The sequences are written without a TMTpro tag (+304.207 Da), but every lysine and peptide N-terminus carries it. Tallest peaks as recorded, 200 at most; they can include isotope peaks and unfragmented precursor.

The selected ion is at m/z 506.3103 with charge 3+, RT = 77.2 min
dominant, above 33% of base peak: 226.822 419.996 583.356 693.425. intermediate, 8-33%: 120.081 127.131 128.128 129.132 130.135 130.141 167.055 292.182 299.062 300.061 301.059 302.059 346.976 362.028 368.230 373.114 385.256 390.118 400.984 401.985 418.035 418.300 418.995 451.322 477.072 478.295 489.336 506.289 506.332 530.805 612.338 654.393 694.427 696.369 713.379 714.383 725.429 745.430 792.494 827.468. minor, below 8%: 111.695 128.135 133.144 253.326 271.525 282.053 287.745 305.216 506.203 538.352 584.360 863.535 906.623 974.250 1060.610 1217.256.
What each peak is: 120.081 imm F; 127.131 reporter; 128.128 reporter; 128.135 reporter; 129.132 reporter; 130.135 reporter; 130.141 reporter; 133.144 reporter; 292.182 y5 2+; 305.216 whole tag; 368.230 y3-NH3; 385.256 y3; 418.300 b1; 489.336 b2; 583.356 y5; 584.360 y5 13C; 654.393 y6; 693.425 b4; 694.427 b4 13C; 725.429 y7; 792.494 b5; 863.535 b6
Candidates, best first:
#1 LAFGVAAPTPIR	0.99
PTMs: only the fixed ones
Elemental formula: C65[13C]7H118N16[15N]2O17
Theoretical neutral mass: 1515.9098 Da
Precursor mass error: -0.5 ppm
Explained intensity: 42%
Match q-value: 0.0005
Measured neutral mass: 1515.909 Da

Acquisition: Enzyme used for proteolysis: trypsin. These spectra were measured on Orbitrap Fusion Lumos.